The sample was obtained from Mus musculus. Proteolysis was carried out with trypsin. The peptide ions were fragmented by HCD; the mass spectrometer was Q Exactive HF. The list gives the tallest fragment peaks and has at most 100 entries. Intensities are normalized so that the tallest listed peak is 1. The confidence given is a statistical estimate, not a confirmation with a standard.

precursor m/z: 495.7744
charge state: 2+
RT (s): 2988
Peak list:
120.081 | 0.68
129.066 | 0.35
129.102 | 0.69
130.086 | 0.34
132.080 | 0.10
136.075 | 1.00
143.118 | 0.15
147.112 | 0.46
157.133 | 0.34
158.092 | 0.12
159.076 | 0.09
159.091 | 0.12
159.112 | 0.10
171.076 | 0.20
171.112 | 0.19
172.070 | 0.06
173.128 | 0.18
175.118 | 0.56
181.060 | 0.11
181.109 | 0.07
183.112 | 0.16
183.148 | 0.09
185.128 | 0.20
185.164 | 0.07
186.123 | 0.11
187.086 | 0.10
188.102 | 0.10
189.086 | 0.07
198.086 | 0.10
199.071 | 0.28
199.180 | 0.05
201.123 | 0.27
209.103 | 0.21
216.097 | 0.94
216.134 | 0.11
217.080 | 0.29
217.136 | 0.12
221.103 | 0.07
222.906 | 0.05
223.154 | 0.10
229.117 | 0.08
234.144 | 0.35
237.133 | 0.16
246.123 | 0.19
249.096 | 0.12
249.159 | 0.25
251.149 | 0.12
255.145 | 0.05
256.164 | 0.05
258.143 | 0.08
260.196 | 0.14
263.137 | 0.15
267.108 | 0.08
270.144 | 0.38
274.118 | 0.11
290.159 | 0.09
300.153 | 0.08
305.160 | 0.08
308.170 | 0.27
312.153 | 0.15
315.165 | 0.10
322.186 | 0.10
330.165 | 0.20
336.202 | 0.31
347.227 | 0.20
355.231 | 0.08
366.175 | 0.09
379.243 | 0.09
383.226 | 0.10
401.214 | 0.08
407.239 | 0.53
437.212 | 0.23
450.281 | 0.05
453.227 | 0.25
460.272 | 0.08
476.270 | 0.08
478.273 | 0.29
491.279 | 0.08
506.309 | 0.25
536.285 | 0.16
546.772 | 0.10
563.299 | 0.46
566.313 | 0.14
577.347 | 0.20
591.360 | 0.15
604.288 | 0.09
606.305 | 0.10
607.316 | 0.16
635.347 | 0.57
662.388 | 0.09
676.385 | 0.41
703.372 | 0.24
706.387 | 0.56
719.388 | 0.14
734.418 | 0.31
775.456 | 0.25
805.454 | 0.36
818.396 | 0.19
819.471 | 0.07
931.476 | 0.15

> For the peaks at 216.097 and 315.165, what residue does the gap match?
The difference is 99.068, which corresponds to valine (V), residue mass 99.068.

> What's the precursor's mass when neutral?
It comes to 989.534 Da, via (m/z − 1.00728) × 2.

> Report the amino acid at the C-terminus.
K (lysine).

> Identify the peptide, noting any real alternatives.
TNVLSELSK [0.99]

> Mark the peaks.
129.102,y1-H2O
130.086,y1-NH3
147.112,y1
188.102,a2
198.086,b2-H2O
199.071,b2-NH3
216.097,b2
216.134,y2-H2O
234.144,y2
312.153,internal-LSE-H2O
315.165,b3
330.165,internal-LSE
347.227,y3
476.270,y4
563.299,y5
676.385,y6
775.456,y7

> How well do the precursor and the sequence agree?
Referenced to the computed m/z of 495.7769, the error is -5.1 ppm.

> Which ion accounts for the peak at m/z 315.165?
It is b3 at m/z 315.165: the first 3 residues (TNV), charge 1+.